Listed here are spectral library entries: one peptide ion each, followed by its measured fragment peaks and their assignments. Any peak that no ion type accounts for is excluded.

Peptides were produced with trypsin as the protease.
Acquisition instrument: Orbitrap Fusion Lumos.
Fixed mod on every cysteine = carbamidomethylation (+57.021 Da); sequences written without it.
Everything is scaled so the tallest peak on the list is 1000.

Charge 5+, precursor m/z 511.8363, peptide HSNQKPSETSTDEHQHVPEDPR
102.054 33 (immonium E); 110.071 356 (immonium H); 175.119 86 (y1); 203.102 49 (int ET-28); 225.098 51 (b2); 227.102 33 (int PE); 231.098 48 (int ET); 272.172 1000 (y2)
342.129 247 (int PED); 467.200 63 (b4); 595.289 50 (b5); 613.292 214 (y5); 1312.579 68 (b12); 1441.614 42 (b13); 1578.673 69 (b14); 1688.722 152 (b15-18)
1706.731 169 (b15); 1815.798 236 (a16); 1843.796 145 (b16)
P(correct): 99%

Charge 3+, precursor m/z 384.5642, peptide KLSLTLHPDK
110.071 1000 (immonium H); 129.102 497 (y1-18); 130.086 273 (y1-17); 147.112 239 (y1); 262.140 153 (y2); 352.199 203 (int TLH); 359.192 514 (y3); 496.251 98 (y4)
710.386 194 (y6); 823.471 99 (y7)
P(correct): 99%

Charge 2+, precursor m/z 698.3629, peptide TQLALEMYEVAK
129.101 54 (y1-18); 136.075 54 (immonium Y); 147.112 58 (y1); 185.128 61 (int LA); 202.118 64 (a2); 212.103 83 (b2-18); 218.150 92 (y2); 230.113 1000 (b2)
293.112 66 (int YE); 317.218 140 (y3); 343.197 259 (b3); 414.236 104 (b4); 424.153 89 (int EMY); 446.264 144 (y4); 609.327 141 (y5); 740.361 218 (y6)
869.403 291 (y7); 982.488 339 (y8); 1053.527 454 (y9); 1166.609 468 (y10)
P(correct): 99%